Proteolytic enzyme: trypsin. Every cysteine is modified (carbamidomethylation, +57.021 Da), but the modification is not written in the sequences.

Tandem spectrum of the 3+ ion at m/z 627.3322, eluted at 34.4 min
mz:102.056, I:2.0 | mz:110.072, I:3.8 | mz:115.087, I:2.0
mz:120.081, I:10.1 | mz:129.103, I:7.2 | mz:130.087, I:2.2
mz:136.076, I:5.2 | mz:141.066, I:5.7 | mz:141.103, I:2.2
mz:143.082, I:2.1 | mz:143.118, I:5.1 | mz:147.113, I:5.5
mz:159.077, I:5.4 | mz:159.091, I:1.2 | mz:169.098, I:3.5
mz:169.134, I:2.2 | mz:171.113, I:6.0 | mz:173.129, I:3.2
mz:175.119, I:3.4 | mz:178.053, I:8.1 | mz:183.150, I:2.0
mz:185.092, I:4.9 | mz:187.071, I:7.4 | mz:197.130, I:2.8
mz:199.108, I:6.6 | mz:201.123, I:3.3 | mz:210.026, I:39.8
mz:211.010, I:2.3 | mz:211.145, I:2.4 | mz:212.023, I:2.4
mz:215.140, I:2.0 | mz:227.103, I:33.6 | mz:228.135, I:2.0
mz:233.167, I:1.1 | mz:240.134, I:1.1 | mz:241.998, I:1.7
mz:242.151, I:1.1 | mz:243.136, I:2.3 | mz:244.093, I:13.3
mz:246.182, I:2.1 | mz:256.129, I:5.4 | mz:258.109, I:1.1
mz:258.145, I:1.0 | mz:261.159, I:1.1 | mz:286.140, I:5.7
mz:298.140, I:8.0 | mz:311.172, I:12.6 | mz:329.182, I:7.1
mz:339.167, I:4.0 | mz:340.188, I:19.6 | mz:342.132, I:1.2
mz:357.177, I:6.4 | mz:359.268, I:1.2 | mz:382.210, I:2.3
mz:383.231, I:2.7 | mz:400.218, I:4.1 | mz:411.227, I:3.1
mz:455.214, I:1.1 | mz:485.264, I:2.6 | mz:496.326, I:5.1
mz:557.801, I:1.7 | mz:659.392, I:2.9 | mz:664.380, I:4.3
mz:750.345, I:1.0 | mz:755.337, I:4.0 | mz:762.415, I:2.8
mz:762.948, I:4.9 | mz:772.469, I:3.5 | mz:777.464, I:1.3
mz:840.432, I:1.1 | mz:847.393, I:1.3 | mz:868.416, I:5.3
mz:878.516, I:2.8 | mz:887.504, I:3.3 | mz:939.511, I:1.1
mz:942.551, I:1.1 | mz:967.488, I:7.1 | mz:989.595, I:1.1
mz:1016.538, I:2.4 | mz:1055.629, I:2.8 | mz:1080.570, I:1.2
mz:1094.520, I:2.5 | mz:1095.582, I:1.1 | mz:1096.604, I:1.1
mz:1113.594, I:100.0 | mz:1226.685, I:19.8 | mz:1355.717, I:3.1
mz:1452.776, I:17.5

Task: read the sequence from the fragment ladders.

The neutral mass calculated from the precursor m/z 627.3322 and charge 3+ is 1878.975 Da.

In the y series, reading runs from the C-terminus and begins at water plus a proton (19.018):
y1 147.113: +128.095 = K
y2 246.182: +99.069 = V
y3 359.268: +113.086 = L/I
y4 496.326: +137.058 = H
y5 659.392: +163.066 = Y
y6 772.469: +113.077 = L/I
y7 887.504: +115.035 = D
y8 1016.538: +129.034 = E
y9 1113.594: +97.056 = P
y10 1226.685: +113.091 = L/I
y11 1355.717: +129.032 = E
y12 1452.776: +97.059 = P
Remaining mass between the last y ion and MH+: 427.21 = an unassigned stretch

b ions read from the N-terminal end; the starting point is a proton (1.007):
b? 187.071: +186.064 = a mass that would fit W, or A + D, or E + G
b? 244.093: +57.022 = G
b? 357.177: +113.084 = L/I

From b 357.177, y 1452.776 and the neutral mass: 71.04 = A

That gives [gap 186.064]GLAPELPEDLYHLVK; these steps do not settle the rest. Each L may be isoleucine.

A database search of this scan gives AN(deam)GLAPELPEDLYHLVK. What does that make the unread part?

The gap of 186.064 is AN(deam), calculated 186.064.
Peptide mass: 1878.973 Da (calculated).

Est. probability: 0.98
Annotated peaks: 102.056 (imm. E); 110.072 (imm. H); 129.103 (y1-H2O); 130.087 (y1-NH3); 136.076 (imm. Y); 141.103 (AP-CO internal); 143.118 (GL-CO internal); 147.113 (y1); 159.077 (a2); 169.098 (AP internal); 171.113 (GL internal); 183.150 (LP-CO internal); 187.071 (b2); 199.108 (PE-CO internal); 211.145 (LP internal); 215.140 (EL-CO internal); 227.103 (PE internal); 242.151 (GLA internal); 243.136 (EL internal); 244.093 (b3); 246.182 (y2); 286.140 (N(deam)GL internal); 298.140 (APE internal); 329.182 (a4); 339.167 (b4-H2O); 340.188 (PEL internal); 342.132 (PED internal); 357.177 (b4); 359.268 (y3); 411.227 (LAPE internal); 455.214 (LPED internal); 496.326 (y4); 659.392 (y5); 755.337 (PEDLYH internal); 762.415 (y13²⁺); 772.469 (y6); 887.504 (y7); 1016.538 (y8); 1095.582 (y9-H2O); 1113.594 (y9); 1226.685 (y10); 1355.717 (y11); 1452.776 (y12)